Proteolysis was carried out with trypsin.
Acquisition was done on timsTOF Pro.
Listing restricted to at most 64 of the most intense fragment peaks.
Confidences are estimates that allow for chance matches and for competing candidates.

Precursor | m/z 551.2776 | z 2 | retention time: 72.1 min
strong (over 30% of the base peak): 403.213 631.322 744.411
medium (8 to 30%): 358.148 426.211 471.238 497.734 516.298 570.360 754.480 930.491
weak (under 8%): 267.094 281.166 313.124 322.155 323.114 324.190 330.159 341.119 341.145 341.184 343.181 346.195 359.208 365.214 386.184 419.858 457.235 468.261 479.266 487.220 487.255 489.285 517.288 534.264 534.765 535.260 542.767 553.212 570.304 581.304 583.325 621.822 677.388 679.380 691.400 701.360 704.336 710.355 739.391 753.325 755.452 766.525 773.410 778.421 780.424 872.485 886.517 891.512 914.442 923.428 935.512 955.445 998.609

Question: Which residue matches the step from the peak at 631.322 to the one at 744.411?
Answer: Gap of 113.089 observed, consistent with residue mass 113.084 for leucine or isoleucine (L/I).

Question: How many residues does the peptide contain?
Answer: It contains 9 residues.

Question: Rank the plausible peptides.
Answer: GNWLDLPMR [near certain, 99%]

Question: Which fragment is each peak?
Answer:
a3 330.159
b3 358.148
y3-17 386.184
y3 403.213
y7-17^2 457.235
b4 471.238
y4 516.298
precursor-17^2 542.767
y5 631.322
y6 744.411
y7 930.491

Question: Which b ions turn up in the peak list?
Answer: b3 and b4.

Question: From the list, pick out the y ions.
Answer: y3, y4, y5, y6 and y7.

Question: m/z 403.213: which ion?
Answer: m/z 403.213 is identified as y3, representing the last 3 residues (PMR), charge 1+.

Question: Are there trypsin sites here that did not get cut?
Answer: Zero missed sites.